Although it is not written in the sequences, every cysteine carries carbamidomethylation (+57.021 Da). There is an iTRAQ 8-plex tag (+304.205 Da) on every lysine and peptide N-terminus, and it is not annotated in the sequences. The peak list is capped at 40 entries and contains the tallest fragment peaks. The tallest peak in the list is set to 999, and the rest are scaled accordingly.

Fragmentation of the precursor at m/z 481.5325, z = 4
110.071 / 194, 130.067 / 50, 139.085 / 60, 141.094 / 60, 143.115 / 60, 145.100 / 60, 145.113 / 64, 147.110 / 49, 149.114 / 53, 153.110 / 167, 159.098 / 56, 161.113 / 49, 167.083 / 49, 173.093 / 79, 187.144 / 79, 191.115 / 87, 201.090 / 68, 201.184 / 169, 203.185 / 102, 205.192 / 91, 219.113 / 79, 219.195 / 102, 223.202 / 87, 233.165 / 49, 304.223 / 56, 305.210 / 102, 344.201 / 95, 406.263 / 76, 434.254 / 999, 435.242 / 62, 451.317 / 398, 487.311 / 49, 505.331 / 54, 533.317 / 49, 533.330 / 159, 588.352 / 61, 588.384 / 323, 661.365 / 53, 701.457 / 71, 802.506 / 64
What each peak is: 434.25 b(1), 451.32 y(1), 110.07 imm. H, 305.21 whole tag, 219.11 internal AF, 406.26 a(1), 701.46 y(3), 802.51 y(4), 505.33 a(2)
Likeliest peptide: EVQEAFLTLHK
Reliability: confident, 99%
Close rivals: n/a
PTMs: only the fixed ones
Formula: C74[13C]14H143N21[15N]2O24
Calculated monoisotopic mass: 1922.1087 Da
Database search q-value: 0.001
Protein: Alpha-ketoglutarate-dependent dioxygenase FTO (FTO, A0ABI7W0K1)
Order not fixed by the main ion series: V2-L7, L9-H10

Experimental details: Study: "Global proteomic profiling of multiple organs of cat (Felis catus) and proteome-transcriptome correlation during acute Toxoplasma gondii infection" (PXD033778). Organism(s): Felis catus. The sample: time: 7 days post-infection. The sample was digested using trypsin. Spectra were acquired on TripleTOF 5600.